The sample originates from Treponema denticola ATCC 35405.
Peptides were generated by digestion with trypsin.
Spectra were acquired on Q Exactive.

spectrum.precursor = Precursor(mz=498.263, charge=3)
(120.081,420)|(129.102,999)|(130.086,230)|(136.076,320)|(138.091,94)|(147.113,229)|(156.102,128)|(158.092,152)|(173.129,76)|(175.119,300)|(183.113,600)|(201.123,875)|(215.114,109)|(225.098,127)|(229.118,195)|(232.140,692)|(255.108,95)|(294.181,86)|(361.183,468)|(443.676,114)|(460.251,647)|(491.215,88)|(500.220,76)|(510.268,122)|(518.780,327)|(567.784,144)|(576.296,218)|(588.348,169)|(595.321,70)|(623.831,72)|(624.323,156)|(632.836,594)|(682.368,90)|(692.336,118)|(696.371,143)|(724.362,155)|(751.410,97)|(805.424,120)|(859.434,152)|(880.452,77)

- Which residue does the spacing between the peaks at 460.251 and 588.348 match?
  Delta = 128.097; match: lysine (K) (residue mass 128.095).

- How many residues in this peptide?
  A total of 12 residues.

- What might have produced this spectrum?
  1. EVIDREYKVEGR (confidence 99%)

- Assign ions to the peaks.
  201.12 → a2+
232.14 → y2+
460.25 → y4+
632.84 → y10++
361.18 → y3+
518.78 → y8++
136.08 → Y immonium
175.12 → y1+
576.30 → y9++
229.12 → b2+
588.35 → y5+
624.32 → y10-NH3++
724.36 → b6-H2O+
158.09 → y1-NH3+
567.78 → y9-NH3++
510.27 → y8-NH3++
215.11 → y2-NH3+
751.41 → y6+
682.37 → y11++
880.45 → y7+
623.83 → y10-H2O++
595.32 → b5-H2O+